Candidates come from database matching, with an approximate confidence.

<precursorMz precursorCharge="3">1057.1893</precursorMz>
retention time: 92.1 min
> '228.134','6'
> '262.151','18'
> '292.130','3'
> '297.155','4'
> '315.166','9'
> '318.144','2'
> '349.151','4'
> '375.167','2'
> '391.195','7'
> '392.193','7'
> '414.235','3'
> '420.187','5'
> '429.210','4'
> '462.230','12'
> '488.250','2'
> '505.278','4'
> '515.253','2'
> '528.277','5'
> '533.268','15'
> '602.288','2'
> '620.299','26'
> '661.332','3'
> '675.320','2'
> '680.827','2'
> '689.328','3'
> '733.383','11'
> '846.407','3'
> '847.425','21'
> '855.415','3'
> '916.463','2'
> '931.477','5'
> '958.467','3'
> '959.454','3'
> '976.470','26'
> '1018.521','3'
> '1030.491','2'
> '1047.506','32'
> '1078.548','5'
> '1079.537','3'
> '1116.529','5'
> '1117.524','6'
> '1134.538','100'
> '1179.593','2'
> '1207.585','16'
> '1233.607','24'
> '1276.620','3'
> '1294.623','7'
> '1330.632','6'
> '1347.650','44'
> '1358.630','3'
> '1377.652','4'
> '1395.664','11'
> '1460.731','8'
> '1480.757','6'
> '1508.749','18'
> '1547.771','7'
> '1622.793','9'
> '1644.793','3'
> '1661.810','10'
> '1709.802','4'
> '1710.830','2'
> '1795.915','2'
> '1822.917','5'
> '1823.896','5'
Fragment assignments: 262.151 -> y2 +SR; 391.195 -> y3 +E; 462.230 -> y4 +A; 620.299 -> y6 +SA; 733.383 -> y7 +L; 847.425 -> y8 +N; 976.470 -> y9 +E; 1047.506 -> y10 +A; 1134.538 -> y11 +S; 1233.607 -> y12 +V; 1347.650 -> y13 +N; 1460.731 -> y14 +L; 1547.771 -> y15 +S; 1661.810 -> y16 +N; 292.130 -> b3 +AGY; 349.151 -> b4 +G; 420.187 -> b5 +A; 533.268 -> b6 +L; 661.332 -> b7 +Q; 931.477 -> b9 +NR; 1078.548 -> b10 +F; 1207.585 -> b11 +E; 1294.623 -> b12 +S; 1395.664 -> b13 +T; 1508.749 -> b14 +I; 1622.793 -> b15 +N; 855.415 -> b16(2+) +S; 1822.917 -> b17 +L; 1018.521 -> b19(2+) +NV; 602.288 -> y6-H2O; 958.467 -> y9-H2O; 1116.529 -> y11-H2O; 1330.632 -> y13-NH3; 1644.793 -> y16-NH3; 1377.652 -> b13-H2O; 689.328 -> b13-H2O(2+); 846.407 -> b16-H2O(2+); 392.193 -> a5; 505.278 -> a6; 1179.593 -> a11; 1480.757 -> a14; 228.134 -> internal IN; 297.155 -> internal INS-H2O; 315.166 -> internal INS; 414.235 -> internal SLNV; 429.210 -> internal NSLN; 1117.524 -> y11-H2O iso1
Top hit: AGYGALQNRFESTINSLNVSAENLSAAESR [0.99]
Modifications: none
Theoretical neutral mass: 3168.5436 Da
Explained intensity: 92%
Cleavages seen: 24 of 29

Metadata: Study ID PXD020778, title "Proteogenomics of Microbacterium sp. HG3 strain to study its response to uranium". Sample source (organism): Microbacterium sp. Sample conditions: strain: HG3. Protease: trypsin. Mass spectrometer used: Q Exactive HF.